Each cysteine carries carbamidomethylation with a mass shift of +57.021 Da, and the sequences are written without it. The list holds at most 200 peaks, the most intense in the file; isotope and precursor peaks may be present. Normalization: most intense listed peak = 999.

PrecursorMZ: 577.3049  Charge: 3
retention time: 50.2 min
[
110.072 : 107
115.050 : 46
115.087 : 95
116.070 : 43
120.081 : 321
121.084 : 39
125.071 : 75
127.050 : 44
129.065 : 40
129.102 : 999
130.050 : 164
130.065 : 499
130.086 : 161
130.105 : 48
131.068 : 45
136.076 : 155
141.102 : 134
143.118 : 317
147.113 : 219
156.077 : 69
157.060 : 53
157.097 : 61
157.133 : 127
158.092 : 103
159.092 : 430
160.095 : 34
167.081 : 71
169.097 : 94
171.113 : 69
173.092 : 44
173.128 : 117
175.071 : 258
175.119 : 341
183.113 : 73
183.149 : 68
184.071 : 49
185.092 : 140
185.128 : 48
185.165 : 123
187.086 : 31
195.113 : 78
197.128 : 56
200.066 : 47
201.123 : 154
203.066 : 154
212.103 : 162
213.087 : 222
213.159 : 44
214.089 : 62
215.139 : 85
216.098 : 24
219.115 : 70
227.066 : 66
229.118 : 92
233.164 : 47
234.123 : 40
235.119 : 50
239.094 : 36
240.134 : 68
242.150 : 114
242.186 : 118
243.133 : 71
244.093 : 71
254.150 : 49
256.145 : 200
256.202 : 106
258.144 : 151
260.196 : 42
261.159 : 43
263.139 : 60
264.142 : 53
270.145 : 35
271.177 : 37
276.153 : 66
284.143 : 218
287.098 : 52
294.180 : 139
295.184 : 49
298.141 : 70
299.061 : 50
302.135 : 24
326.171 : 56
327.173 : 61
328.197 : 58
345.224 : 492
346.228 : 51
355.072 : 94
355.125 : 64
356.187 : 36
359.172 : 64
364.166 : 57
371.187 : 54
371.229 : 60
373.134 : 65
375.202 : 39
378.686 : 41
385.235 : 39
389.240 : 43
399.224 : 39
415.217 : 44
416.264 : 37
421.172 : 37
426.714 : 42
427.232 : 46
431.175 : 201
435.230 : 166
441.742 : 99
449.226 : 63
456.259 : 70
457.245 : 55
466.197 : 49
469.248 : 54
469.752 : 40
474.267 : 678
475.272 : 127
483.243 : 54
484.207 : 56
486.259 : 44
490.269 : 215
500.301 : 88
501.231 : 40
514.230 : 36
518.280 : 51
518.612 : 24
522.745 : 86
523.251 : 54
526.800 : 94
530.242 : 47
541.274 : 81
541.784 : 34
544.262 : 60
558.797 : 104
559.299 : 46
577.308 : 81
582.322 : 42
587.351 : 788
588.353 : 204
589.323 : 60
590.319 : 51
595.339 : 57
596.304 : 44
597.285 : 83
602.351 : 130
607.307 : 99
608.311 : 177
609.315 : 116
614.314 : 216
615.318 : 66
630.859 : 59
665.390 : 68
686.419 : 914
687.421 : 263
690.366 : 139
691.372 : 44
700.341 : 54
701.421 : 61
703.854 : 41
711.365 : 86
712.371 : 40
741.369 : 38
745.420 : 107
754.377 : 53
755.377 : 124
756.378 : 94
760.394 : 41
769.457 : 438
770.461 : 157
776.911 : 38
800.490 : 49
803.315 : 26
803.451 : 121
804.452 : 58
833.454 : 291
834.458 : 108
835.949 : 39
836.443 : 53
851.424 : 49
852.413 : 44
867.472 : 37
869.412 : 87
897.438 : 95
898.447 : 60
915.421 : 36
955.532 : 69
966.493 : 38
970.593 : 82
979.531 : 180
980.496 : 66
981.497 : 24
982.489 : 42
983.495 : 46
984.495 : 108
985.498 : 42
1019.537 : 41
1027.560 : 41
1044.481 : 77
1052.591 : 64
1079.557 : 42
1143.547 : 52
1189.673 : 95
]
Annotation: 175.119 is y1 +R | 345.224 is y3 +GI | 474.267 is y4 +E | 587.351 is y5 +I | 294.180 is y5^2 | 686.419 is y6 +V | 833.454 is y7 +M(ox) | 1019.537 is y8 +W | 558.797 is y9^2 +P | 242.186 is b2 +LK | 371.229 is b3 +E | 486.259 is b4 +D | 614.314 is b5 +Q | 711.365 is b6 +P | 356.187 is b6^2 | 897.438 is b7 +W | 449.226 is b7^2 | 1044.481 is b8 +M(ox) | 522.745 is b8^2 | 1143.547 is b9 +V | 158.092 is y1-17 | 271.177 is y2-17 | 328.197 is y3-17 | 456.259 is y4-18 | 457.245 is y4-17 | 769.457 is y7-64 | 955.532 is y8-64 | 1052.591 is y9-64 | 526.800 is y9-64^2 | 235.119 is b4-17^2 | 596.304 is b5-18 | 597.285 is b5-17 | 514.230 is b8-17^2 | 1079.557 is b9-64 | 355.125 is int EDQ-18 | 373.134 is int EDQ | 399.224 is int VIEG | 431.175 is int PWM(ox) | 501.231 is int KEDQ | 530.242 is int PWM(ox)V | 159.092 is immonium W | 160.095 is immonium W iso1 | 346.228 is y3 iso1 | 475.272 is y4 iso1 | 523.251 is b8^2 iso1 | 559.299 is y9^2 iso1 | 588.353 is y5 iso1 | 615.318 is b5 iso1 | 687.421 is y6 iso1 | 712.371 is b6 iso1 | 770.461 is y7-64 iso1 | 834.458 is y7 iso1 | 898.447 is b7 iso1
Peptide candidates:
* LKEDQPWM(ox)VIEGIR | 99%
PTMs: oxidation on M8
Share of listed intensity explained: 38%
Bond coverage: 11 of 13
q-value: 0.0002
From protein: Fibronectin type III and SPRY domain-containing protein 1 (FSD1, Q9BTV5)
Protein's organism: Homo sapiens

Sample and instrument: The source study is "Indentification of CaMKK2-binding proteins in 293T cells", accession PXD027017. The biological material was derived from Homo sapiens. The sample: strain: HEK293T; material: cells; genotype: Flag empty vector; treatment: pull-down control (Flag empty vector); extract: anti-Flag immunoprecipitate. Digestion of the proteins employed trypsin. Mass spectrometer Q Exactive, fragmentation HCD.